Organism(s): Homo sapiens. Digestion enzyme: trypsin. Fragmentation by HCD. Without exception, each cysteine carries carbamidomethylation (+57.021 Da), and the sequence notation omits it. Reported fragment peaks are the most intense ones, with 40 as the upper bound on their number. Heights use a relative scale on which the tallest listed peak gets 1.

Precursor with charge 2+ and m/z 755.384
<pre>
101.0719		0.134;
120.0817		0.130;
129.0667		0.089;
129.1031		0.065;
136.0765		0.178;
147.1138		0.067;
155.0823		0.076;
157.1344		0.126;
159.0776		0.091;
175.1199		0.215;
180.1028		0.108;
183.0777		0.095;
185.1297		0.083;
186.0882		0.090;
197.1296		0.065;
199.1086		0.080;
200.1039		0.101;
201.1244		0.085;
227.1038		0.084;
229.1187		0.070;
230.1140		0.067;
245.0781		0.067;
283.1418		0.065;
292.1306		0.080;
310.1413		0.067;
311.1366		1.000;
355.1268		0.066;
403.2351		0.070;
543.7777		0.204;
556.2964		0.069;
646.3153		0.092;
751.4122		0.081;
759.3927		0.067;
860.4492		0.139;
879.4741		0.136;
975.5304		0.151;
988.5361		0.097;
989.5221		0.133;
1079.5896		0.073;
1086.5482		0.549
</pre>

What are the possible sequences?
(-17.03)-QAQLPETIQDVER (prob. 99%)

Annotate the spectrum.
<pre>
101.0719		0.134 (imm(Q));
120.0817		0.130 (?);
129.0667		0.089 (?);
129.1031		0.065 (?);
136.0765		0.178 (?);
147.1138		0.067 (?);
155.0823		0.076 (a2);
157.1344		0.126 (?);
159.0776		0.091 (?);
175.1199		0.215 (y1);
180.1028		0.108 (?);
183.0777		0.095 (b2);
185.1297		0.083 (?);
186.0882		0.090 (?);
197.1296		0.065 (?);
199.1086		0.080 (int(PE-CO));
200.1039		0.101 (int(AQ));
201.1244		0.085 (int(VE-CO));
227.1038		0.084 (int(PE));
229.1187		0.070 (int(VE));
230.1140		0.067 (?);
245.0781		0.067 (?);
283.1418		0.065 (a3);
292.1306		0.080 (?);
310.1413		0.067 (?);
311.1366		1.000 (b3);
355.1268		0.066 (?);
403.2351		0.070 (y3);
543.7777		0.204 (y9 2+);
556.2964		0.069 (?);
646.3153		0.092 (y5);
751.4122		0.081 (?);
759.3927		0.067 (?);
860.4492		0.139 (y7);
879.4741		0.136 (?);
975.5304		0.151 (?);
988.5361		0.097 (?);
989.5221		0.133 (?);
1079.5896		0.073 (?);
1086.5482		0.549 (y9)
</pre>